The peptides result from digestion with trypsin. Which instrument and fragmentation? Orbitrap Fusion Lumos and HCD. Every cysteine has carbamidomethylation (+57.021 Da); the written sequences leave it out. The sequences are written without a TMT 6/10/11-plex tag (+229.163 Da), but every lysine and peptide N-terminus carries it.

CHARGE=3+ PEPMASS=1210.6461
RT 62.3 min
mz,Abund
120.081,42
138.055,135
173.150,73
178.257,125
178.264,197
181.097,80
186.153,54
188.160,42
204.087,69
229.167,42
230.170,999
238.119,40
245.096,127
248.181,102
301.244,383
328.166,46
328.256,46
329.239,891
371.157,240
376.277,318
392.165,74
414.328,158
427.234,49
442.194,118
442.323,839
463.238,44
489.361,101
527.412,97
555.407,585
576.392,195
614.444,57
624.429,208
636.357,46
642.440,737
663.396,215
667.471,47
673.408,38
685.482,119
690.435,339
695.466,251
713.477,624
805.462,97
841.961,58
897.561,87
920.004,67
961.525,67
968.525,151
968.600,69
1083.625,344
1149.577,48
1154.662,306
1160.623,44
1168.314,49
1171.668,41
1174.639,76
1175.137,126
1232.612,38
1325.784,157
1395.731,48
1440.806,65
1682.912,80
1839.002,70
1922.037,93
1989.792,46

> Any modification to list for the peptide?
Yes, namely oxidation on M12 and oxidation on M15.

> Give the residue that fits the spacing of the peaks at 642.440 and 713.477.
Taking the difference yields 71.037, in agreement with alanine (A), residue mass 71.037.

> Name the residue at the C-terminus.
K, lysine.

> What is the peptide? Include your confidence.
VIISAPSADAPM[Oxidation]FVM[Oxidation]GVNQDKYDNSLK (confidence 99%)

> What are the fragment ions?
120.081 imm(F)
230.170 cleaved tag
245.096 internal PM[Oxidation]
301.244 a(1)
329.239 b(1)
371.157 internal PSAD
376.277 y(1)
392.165 internal PM[Oxidation]F
414.328 a(2)
442.194 internal PSADA
442.323 b(2)
489.361 y(2)
527.412 a(3)
555.407 b(3)
576.392 y(3)
614.444 a(4)
624.429 b(4)-18
636.357 internal DKY
642.440 b(4)
663.396 y(7)^2+
673.408 y(4)-17
685.482 a(5)
690.435 y(4)
695.466 b(5)-18
713.477 b(5)
805.462 y(5)
841.961 y(10)^2+
897.561 b(7)
920.004 y(12)^2+
968.525 y(6)
968.600 b(8)
1083.625 b(9)
1154.662 b(10)
1325.784 y(7)
1440.806 y(8)
1682.912 y(10)
1839.002 y(12)
1922.037 y(13)-64

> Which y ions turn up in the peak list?
y1, y2, y3, y4, y5, y6, y7, y8, y10 and y12.

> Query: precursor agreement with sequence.
Taking 1210.6436 as the calculated m/z, the error equals +2.1 ppm.

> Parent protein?
Glyceraldehyde-3-phosphate dehydrogenase (GAPDH, P17244), residues 117 to 143; it is shared, with other genes numbering 7.

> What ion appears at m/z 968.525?
The ion at m/z 968.525 is y(6), corresponding to the last 6 residues (YDNSLK), charge 1+.